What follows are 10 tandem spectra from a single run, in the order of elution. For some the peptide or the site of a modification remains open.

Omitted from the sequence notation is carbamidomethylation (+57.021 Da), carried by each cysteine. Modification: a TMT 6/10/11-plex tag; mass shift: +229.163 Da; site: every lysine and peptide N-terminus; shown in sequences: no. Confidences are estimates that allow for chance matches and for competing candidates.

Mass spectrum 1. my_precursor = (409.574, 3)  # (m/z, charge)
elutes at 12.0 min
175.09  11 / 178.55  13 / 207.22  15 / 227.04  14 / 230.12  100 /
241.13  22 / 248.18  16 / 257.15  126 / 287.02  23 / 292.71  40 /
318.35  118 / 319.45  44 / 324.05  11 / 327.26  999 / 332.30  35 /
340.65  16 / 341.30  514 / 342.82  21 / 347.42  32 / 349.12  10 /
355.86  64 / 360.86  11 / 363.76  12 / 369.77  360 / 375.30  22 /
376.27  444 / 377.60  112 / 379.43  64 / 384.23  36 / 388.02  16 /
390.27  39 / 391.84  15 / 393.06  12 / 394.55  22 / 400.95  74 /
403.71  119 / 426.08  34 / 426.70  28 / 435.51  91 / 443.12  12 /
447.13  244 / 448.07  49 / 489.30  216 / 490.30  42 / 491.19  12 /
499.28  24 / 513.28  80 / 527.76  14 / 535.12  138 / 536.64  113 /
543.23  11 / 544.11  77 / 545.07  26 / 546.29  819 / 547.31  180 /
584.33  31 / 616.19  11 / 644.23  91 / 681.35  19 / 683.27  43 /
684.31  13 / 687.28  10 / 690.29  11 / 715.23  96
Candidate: CGPHGLK (very strong, 99%)
Explained intensity: 52% | Backbone bonds with an ion: 6 of 6 | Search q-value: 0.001 | From protein: Tight junction protein 1 (TJP1, Q07157) | Organism: Homo sapiens | Cleavage: one end was not made by the enzyme
Peak annotations: 376.27 [y1 +K], 489.30 [y2 +L], 546.29 [y3 +G], 683.27 [y4 +H], 390.27 [b1 +C], 447.13 [b2 +G], 544.11 [b3 +P], 341.30 [b4^2+ +H], 369.77 [b5^2+ +G], 426.08 [b6^2+ +L], 403.71 [precursor-18^3+], 448.07 [b2 isotope], 490.30 [y2 isotope], 545.07 [b3 isotope], 547.31 [y3 isotope], 684.31 [y4 isotope]

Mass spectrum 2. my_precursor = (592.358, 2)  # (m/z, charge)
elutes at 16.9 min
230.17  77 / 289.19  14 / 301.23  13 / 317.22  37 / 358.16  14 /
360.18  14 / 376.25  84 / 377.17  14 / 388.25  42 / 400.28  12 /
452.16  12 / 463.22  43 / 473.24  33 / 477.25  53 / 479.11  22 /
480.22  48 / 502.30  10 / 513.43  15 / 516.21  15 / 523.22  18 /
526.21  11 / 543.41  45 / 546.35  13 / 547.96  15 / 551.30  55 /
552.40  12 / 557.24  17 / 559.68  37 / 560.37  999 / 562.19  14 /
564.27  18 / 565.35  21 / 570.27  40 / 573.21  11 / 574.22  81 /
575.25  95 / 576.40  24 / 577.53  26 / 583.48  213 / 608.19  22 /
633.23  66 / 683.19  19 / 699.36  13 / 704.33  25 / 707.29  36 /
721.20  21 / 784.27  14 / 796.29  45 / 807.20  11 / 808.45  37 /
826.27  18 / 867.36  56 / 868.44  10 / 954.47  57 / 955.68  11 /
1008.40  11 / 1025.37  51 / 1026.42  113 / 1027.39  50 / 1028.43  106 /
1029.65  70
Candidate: SAYGVTK (very strong, 99%)
Explained intensity: 20% | Backbone bonds with an ion: 6 of 6 | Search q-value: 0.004 | From protein: Carbonyl reductase [NADPH] 1 (CBR1, P16152) | Organism: Homo sapiens | Cleavage: one end was not made by the enzyme
Peak annotations: 376.25 [y1 +K], 477.25 [y2 +T], 576.40 [y3 +V], 317.22 [b1 +S], 388.25 [b2 +A], 551.30 [b3 +Y], 608.19 [b4 +G], 707.29 [b5 +V], 808.45 [b6 +T], 583.48 [precursor-18^2+], 377.17 [y1 isotope], 552.40 [b3 isotope]

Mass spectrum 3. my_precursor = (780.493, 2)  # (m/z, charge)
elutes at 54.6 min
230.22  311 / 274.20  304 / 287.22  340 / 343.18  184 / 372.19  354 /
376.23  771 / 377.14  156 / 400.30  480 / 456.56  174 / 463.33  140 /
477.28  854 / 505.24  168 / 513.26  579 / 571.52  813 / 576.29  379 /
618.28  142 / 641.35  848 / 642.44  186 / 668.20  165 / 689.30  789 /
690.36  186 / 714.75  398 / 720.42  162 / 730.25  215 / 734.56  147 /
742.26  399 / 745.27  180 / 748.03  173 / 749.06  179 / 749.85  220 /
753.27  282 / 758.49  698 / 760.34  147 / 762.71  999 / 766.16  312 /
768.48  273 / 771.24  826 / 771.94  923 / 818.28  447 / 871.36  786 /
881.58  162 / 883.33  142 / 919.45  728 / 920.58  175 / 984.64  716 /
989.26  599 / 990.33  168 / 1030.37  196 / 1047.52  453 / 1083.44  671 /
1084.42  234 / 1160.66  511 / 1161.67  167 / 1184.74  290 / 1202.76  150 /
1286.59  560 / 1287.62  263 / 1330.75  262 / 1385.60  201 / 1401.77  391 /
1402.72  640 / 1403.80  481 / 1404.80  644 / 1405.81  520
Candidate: GILQTELVTK (very strong, 99%)
Explained intensity: 48% | Backbone bonds with an ion: 9 of 9 | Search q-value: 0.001 | From protein: Tyrosine-protein kinase Yes (YES1, P07947) | Organism: Homo sapiens | Cleavage: one end was not made by the enzyme
Peak annotations: 376.23 [y1 +K], 477.28 [y2 +T], 576.29 [y3 +V], 689.30 [y4 +L], 818.28 [y5 +E], 919.45 [y6 +T], 1047.52 [y7 +Q], 1160.66 [y8 +L], 287.22 [b1 +G], 400.30 [b2 +I], 513.26 [b3 +L], 641.35 [b4 +Q], 742.26 [b5 +T], 871.36 [b6 +E], 984.64 [b7 +L], 1083.44 [b8 +V], 1184.74 [b9 +T], 372.19 [a2], 771.24 [precursor-18^2+], 377.14 [y1 isotope], 642.44 [b4 isotope], 690.36 [y4 isotope], 920.58 [y6 isotope], 1084.42 [b8 isotope], 1161.67 [y8 isotope]

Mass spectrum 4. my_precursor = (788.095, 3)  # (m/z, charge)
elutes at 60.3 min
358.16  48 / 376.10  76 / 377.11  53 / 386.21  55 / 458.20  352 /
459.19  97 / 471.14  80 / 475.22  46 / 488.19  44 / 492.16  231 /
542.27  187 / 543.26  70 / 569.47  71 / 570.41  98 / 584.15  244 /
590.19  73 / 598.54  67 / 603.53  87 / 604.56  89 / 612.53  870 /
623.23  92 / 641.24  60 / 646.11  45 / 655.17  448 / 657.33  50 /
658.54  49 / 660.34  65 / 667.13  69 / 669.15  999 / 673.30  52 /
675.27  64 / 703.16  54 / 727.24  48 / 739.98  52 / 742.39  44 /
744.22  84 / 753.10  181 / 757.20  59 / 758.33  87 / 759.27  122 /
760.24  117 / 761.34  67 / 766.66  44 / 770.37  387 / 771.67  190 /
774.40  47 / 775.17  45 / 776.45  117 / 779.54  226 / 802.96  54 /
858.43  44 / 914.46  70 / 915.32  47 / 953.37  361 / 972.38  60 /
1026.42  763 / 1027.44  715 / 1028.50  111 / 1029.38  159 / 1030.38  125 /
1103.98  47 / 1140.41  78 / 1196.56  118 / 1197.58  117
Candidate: QLAPFQDHGLPAVSVDSPVR (very strong, 99%)
Explained intensity: 50% | Backbone bonds with an ion: 11 of 19 | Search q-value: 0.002 | From protein: USP6 N-terminal-like protein (USP6NL, Q92738) | Organism: Homo sapiens | Cleavage: one end was not made by the enzyme
Peak annotations: 458.20 [y4], 759.27 [y7 +SVD], 858.43 [y8 +V], 1026.42 [y10 +PA], 570.41 [y11^2+ +L], 1196.56 [y12 +G], 358.16 [b1 +Q], 471.14 [b2 +L], 542.27 [b3 +A], 914.46 [b6 +PFQ], 1029.38 [b7 +D], 612.53 [b9^2+ +HG], 753.10 [b12^2+ +LPA], 953.37 [b16^2+], 758.33 [a5], 669.15 [y19^3+ or b10^2+], 459.19 [y4 isotope], 543.26 [b3 isotope], 915.32 [b6 isotope], 1030.38 [b7 isotope]

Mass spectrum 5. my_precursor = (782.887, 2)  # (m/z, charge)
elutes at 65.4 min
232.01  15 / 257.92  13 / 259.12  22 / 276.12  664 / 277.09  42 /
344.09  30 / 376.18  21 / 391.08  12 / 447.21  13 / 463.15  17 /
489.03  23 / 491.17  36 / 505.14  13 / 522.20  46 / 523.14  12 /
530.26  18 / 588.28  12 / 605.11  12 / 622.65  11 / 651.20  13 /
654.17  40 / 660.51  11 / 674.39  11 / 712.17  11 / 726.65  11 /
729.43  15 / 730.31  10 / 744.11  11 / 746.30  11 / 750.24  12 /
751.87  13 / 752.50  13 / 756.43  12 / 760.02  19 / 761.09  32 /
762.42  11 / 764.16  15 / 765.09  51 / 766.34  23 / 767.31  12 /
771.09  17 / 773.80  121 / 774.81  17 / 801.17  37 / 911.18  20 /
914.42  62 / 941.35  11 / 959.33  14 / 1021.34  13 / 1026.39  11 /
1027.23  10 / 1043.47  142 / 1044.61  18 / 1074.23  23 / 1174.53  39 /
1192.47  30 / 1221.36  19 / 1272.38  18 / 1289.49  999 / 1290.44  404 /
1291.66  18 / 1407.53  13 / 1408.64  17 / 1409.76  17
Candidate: NFYFLEMN[Deamidated]TR (very strong, 99%)
Explained intensity: 78% | Backbone bonds with an ion: 8 of 9 | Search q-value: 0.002 | From protein: Propionyl-CoA carboxylase alpha chain, mitochondrial (PCCA, P05165) | Organism: Homo sapiens
Peak annotations: 276.12 [y2 +TR], 522.20 [y4 +MN[Deamidated]], 911.18 [y7 +FLE], 1074.23 [y8 +Y], 344.09 [b1 +N], 491.17 [b2 +F], 654.17 [b3 +Y], 801.17 [b4 +F], 914.42 [b5 +L], 1043.47 [b6 +E], 1174.53 [b7 +M], 1289.49 [b8 +N[Deamidated]], 259.12 [y2-17], 773.80 [precursor-18^2+], 523.14 [y4 isotope], 1044.61 [b6 isotope], 1290.44 [b8 isotope]

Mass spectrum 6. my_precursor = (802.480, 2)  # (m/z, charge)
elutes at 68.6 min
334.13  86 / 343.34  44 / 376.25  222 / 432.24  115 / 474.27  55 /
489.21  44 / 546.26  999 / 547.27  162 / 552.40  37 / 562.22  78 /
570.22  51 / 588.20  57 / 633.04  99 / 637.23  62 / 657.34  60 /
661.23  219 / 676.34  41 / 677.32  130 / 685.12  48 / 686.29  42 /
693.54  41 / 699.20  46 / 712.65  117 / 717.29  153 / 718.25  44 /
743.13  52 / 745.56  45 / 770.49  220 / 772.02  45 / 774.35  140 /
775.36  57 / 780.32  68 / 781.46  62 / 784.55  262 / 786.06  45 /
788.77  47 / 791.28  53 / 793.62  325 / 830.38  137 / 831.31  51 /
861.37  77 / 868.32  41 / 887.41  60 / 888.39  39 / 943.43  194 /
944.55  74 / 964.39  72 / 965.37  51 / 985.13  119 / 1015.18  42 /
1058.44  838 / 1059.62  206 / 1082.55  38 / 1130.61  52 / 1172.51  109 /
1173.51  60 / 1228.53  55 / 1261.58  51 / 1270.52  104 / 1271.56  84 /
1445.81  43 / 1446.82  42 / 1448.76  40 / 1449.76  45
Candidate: LMNEILN[Deamidated]GIK (very strong, 99%)
Explained intensity: 60% | Backbone bonds with an ion: 9 of 9 | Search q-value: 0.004 | From protein: Multidrug resistance-associated protein 1 (ABCC1, P33527) | Organism: Homo sapiens
Peak annotations: 376.25 [y1 +K], 489.21 [y2 +I], 546.26 [y3 +G], 661.23 [y4 +N[Deamidated]], 774.35 [y5 +L], 887.41 [y6 +I], 1130.61 [y8 +NE], 1261.58 [y9 +M], 474.27 [b2 +LM], 588.20 [b3 +N], 717.29 [b4 +E], 830.38 [b5 +I], 943.43 [b6 +L], 1058.44 [b7 +N[Deamidated]], 1228.53 [b9 +GI], 570.22 [b3-18], 699.20 [b4-18], 793.62 [precursor-18^2+], 547.27 [y3 isotope], 718.25 [b4 isotope], 775.36 [y5 isotope], 831.31 [b5 isotope], 888.39 [y6 isotope], 944.55 [b6 isotope], 1059.62 [b7 isotope]

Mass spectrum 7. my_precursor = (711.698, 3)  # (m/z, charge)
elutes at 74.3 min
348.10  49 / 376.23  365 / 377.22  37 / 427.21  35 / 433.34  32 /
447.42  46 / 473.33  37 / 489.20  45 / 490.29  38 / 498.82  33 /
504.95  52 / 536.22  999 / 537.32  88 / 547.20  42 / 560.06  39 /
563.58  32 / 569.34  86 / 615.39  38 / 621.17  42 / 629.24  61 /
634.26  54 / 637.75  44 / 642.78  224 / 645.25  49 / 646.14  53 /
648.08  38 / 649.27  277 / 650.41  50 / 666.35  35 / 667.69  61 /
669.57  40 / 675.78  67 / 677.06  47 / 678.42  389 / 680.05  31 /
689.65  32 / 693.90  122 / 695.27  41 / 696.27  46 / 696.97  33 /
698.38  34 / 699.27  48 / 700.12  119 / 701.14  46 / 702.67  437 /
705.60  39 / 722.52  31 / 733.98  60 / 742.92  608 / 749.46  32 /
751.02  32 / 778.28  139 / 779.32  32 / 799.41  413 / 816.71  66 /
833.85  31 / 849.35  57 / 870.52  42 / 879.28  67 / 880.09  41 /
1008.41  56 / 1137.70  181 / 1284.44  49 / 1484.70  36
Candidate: GFLSENMEFAELCK (very strong, 99%)
Explained intensity: 62% | Backbone bonds with an ion: 9 of 13 | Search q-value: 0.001 | From protein: Methylcrotonoyl-CoA carboxylase subunit alpha, mitochondrial (MCCC1, Q96RQ3) | Organism: Homo sapiens | Cleavage: one end was not made by the enzyme
Peak annotations: 376.23 [y1 +K], 536.22 [y2 +C], 649.27 [y3 +L], 778.28 [y4 +E], 849.35 [y5 +A], 498.82 [y6^2+ +F], 547.20 [b3 +GFL], 634.26 [b4 +S], 1008.41 [b7 +ENM], 569.34 [b8^2+ +E], 1284.44 [b9 +F], 642.78 [b9^2+], 678.42 [b10^2+ +A], 1484.70 [b11 +E], 742.92 [b11^2+], 799.41 [b12^2+ +L], 879.28 [b13^2+ +C], 377.22 [y1 isotope], 537.32 [y2 isotope], 650.41 [y3 isotope], 779.32 [y4 isotope]

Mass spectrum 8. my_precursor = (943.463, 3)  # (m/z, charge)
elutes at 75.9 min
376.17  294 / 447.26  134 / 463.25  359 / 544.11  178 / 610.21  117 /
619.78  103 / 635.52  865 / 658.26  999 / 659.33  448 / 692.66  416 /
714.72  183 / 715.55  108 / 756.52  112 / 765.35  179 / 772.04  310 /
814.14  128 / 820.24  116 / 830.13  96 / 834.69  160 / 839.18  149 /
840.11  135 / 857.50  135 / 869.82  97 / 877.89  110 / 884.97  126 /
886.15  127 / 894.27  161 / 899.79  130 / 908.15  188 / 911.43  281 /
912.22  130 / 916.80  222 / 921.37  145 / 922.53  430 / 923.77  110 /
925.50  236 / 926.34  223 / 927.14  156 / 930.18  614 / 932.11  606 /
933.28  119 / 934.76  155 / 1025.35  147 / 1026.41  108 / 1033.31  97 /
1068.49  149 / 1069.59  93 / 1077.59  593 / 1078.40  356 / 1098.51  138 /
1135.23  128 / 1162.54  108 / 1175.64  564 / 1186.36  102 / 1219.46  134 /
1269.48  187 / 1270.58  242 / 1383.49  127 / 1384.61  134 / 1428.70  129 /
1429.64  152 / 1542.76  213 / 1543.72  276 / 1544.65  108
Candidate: NISNPPDM[Oxidation]SGWNPFGEDNFSK at M+1 (weak, 60%); NISN[Deamidated]PPDM[Oxidation]SGWNPFGEDNFSK (very weak, 15%); N[Deamidated]ISNPPDM[Oxidation]SGWNPFGEDNFSK (very weak, 5%); NISNPPDM[Oxidation]SGWNPFGEDN[Deamidated]FSK (very weak, 5%)
Either deamidation, or the instrument picked a heavier isotope.
From protein: BMP-2-inducible protein kinase (BMP2K, Q9NSY1) | Organism: Homo sapiens
Peak annotations (best match): 376.17 [y1 +K], 463.25 [y2 +S], 610.21 [y3 +F], 1025.35 [y7], 1269.48 [y9 +PF], 635.52 [y9^2+], 1383.49 [y10 +N], 692.66 [y10^2+], 814.14 [y12^2+ +GW], 857.50 [y13^2+ +S], 544.11 [b3 +NIS], 658.26 [b4 +N], 930.18 [b15^2+], 921.37 [b15-18^2+], 659.33 [b4 isotope], 1026.41 [y7 isotope], 1384.61 [y10 isotope]

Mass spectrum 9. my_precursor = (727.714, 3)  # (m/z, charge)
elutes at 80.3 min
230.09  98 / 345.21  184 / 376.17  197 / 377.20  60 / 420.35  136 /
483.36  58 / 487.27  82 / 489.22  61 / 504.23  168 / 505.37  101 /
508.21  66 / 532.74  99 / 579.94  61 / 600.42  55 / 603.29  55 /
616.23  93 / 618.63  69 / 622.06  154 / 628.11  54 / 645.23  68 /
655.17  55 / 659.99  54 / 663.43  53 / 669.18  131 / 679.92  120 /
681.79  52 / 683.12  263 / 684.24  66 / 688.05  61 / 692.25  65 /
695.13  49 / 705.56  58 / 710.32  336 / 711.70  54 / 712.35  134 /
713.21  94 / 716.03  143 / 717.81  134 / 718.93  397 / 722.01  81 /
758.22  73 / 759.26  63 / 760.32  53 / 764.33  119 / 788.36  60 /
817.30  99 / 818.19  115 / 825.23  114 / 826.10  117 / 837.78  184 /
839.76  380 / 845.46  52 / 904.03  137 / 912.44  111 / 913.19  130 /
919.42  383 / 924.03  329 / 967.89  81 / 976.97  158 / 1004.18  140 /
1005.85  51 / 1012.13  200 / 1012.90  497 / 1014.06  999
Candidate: DYFGLLFQESPEQK + a sodium ion in place of a proton (+21.982 Da) (site open) (strong, 90%)
From protein: Band 4.1-like protein 2 (EPB41L2, O43491) | Organism: Homo sapiens
Peak annotations: 376.17 [y1 +K], 504.23 [y2 +Q], 420.35 [y5^2+ +SPE[Cation:Na]], 837.78 [y12^2+], 919.42 [y13^2+ +Y], 345.21 [b1 +D], 508.21 [b2 +Y], 712.35 [b4 +FG], 839.76 [b12^2+], 487.27 [y2-17], 764.33 [y11^2+ or b11^2+], 722.01 [precursor-18^3+], 377.20 [y1 isotope]

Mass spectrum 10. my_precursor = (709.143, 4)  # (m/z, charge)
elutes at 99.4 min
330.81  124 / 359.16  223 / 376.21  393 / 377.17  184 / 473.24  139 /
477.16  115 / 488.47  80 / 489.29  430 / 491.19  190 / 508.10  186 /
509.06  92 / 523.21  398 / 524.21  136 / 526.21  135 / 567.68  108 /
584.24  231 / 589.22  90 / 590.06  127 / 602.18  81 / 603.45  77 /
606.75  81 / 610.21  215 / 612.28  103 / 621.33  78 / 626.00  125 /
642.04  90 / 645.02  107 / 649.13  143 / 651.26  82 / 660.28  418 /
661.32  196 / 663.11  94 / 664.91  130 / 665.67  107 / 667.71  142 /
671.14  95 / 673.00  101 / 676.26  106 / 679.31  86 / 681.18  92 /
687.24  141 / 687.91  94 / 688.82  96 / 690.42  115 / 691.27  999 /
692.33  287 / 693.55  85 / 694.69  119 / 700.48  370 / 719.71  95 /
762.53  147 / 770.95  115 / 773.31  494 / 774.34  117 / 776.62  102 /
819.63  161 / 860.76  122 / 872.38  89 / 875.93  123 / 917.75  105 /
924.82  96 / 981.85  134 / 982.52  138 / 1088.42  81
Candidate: VELSDVQNPAISITENVLHFK and a sodium ion in place of a proton (+21.982 Da), position not fixed by the fragments (strong, 90%)
From protein: Very-long-chain (3R)-3-hydroxyacyl-CoA dehydratase 3 (HACD3, Q9P035) | Organism: Homo sapiens
Peak annotations: 376.21 [y1 +K], 523.21 [y2 +F], 660.28 [y3 +H], 719.71 [y10^2+], 776.62 [y11^2+ +I], 1088.42 [y17^2+], 359.16 [y1-17], 773.31 [b5 or y4], 872.38 [b6 or y5], 981.85 [b16^2+ or y15^2+], 524.21 [y2 isotope], 661.32 [y3 isotope]

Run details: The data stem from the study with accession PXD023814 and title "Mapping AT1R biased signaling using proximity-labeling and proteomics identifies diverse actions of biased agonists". The sample material stems from Homo sapiens. For digestion, trypsin was used. For these spectra the fragmentation method was CID. Fragment masses are of low resolution, good to about 0.5 m/z.